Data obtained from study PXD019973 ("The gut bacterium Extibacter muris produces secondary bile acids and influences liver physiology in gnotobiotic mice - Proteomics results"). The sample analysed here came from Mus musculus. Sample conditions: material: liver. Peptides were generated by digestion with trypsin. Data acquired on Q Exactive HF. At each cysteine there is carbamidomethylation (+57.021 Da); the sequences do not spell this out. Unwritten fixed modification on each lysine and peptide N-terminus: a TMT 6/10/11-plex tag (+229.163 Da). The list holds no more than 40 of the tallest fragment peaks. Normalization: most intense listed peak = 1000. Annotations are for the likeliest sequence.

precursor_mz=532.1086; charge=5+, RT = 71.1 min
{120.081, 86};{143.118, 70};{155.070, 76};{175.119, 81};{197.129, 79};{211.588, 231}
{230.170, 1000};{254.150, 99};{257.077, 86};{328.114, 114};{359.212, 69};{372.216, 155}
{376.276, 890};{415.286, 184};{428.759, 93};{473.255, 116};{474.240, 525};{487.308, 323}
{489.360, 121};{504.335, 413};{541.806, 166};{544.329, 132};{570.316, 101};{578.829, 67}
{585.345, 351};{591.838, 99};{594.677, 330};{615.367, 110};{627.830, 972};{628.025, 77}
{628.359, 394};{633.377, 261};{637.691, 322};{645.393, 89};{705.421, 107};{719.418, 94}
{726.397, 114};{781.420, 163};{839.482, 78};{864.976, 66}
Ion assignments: 376.28 y1, 504.34 y2, 633.38 y3, 645.39 y7^2, 359.21 b1, 474.24 b2, 372.22 b4^2, 428.76 b5^2, 541.81 b7^2, 570.32 b8^2, 627.83 b9^2, 594.68 b12^3, 637.69 b13^3, 487.31 y2-NH3, 615.37 y3-H2O, 726.40 b4-NH3, 839.48 b5-NH3, 415.29 int(GK), 544.33 int(GKE), 230.17 whole tag
Candidates:
* EDLRLPEGDLGKEIEQK, probability 0.99
PTMs: only the fixed ones
Formula: C108[13C]12H201N26[15N]3O37
Mass error: +0.5 ppm
Share of listed intensity explained: 71%
Cleavages seen: 13 of 16
From protein: Eukaryotic translation initiation factor 5A-1 (Eif5a, P63242)
Protein positions: 110-126
Species: Mus musculus
Residues the ladder does not order: L3-R4, P6-E7, G11-K12